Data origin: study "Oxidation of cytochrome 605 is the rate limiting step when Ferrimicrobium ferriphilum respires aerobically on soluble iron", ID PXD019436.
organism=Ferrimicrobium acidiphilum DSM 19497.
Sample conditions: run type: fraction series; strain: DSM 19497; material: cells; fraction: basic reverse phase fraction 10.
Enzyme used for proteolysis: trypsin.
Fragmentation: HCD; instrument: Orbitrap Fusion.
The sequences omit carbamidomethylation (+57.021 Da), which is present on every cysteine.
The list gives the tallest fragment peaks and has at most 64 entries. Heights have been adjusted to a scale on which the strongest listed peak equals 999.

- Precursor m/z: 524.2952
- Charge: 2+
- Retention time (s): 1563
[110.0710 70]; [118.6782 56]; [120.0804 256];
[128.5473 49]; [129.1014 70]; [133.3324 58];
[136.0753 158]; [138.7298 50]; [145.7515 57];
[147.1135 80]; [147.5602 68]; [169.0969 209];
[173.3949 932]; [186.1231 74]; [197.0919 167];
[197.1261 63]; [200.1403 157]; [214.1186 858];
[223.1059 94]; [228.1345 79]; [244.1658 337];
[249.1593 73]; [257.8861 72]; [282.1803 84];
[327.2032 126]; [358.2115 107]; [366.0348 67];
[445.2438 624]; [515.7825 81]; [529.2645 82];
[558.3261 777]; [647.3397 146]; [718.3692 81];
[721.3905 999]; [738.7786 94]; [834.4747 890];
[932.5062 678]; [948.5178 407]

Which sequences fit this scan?
VNLYLSNPK
Estimated probability: 99%
Runners-up: none found

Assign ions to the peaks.
y1-18: 129.1014
imm. Y: 136.0753
y1: 147.1135
a2: 186.1231
b2-17: 197.0919
NL-28 internal: 200.1403
b2: 214.1186
NL internal: 228.1345
y2: 244.1658
b3: 327.2032
y3: 358.2115
y4: 445.2438
precursor-17^2: 515.7825
y5: 558.3261
y6: 721.3905
y7: 834.4747
y8: 948.5178

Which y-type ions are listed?
y1, y2, y3, y4, y5, y6, y7 and y8.